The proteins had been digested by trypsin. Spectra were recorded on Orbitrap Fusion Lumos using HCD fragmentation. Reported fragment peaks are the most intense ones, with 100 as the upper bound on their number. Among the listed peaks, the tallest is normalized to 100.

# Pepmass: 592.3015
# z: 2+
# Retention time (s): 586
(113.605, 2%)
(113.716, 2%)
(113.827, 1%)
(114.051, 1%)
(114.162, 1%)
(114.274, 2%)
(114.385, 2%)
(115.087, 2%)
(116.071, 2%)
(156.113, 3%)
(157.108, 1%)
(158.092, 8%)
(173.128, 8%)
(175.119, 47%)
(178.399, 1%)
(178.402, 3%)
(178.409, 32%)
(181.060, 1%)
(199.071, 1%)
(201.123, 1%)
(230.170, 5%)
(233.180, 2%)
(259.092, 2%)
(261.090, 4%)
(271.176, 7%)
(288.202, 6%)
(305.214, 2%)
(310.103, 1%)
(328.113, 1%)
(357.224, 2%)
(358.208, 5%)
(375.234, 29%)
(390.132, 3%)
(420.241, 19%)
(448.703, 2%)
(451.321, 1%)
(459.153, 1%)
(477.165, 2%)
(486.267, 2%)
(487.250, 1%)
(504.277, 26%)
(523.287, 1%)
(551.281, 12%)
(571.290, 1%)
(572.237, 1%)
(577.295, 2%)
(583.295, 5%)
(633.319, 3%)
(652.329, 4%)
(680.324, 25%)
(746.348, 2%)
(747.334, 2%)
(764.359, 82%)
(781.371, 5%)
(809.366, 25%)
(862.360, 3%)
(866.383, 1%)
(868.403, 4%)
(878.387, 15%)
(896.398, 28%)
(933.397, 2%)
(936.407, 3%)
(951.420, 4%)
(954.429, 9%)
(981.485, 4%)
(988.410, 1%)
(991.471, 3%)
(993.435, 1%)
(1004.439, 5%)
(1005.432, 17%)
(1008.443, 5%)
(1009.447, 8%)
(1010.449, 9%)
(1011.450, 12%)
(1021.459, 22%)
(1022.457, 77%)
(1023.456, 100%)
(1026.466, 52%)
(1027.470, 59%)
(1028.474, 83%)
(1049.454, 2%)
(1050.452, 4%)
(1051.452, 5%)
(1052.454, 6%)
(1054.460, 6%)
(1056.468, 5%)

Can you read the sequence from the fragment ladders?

The uncharged mass of the precursor at m/z 592.3015 (2+) is 1182.588 Da.

Series: y; read from: C-terminus; start: water plus a proton (19.018):
y1 175.119: +156.101 = R
y2 288.202: +113.083 = L/I
y3 375.234: +87.032 = S
y4 504.277: +129.043 = E
y5 633.319: +129.042 = E
y6 764.359: +131.040 = M
Remaining mass between the last y ion and MH+: 419.24 = D with the terminal +304.21

With a proton (1.007) as the starting point, the b ladder from the N-terminus reads:
b1 420.241: +419.234 = D with the terminal +304.21
b2 551.281: +131.040 = M
b3 680.324: +129.043 = E
b4 809.366: +129.042 = E
b5 896.398: +87.032 = S
From the end of the b ladder to the whole peptide (MH+, less water): 269.19 = a gap that could be L/I + R

Record: peptide [TMTpro]-DMEESIR, matched; mass 1182.588 Da, calculated. The mass differences alone cannot distinguish L from I.

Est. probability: 99%
Peak assignments:
y1 175.119
y2 288.202
y3 375.234
y4 504.277
y5 633.319
y6 764.359
b1 420.241
b2 551.281
b3 680.324
b4 809.366
b5 896.398
y1-H2O 157.108
y1-NH3 158.092
y2-NH3 271.176
y3-H2O 357.224
y3-NH3 358.208
y4-H2O 486.267
y4-NH3 487.250
y6-H2O 746.348
y6-NH3 747.334
b5-H2O 878.387
b6-H2O 991.471
a2 523.287
a3 652.329
a4 781.371
a5 868.403
p-H2O^2 583.295
internal MEE 390.132
internal MEES 477.165
whole tag 305.214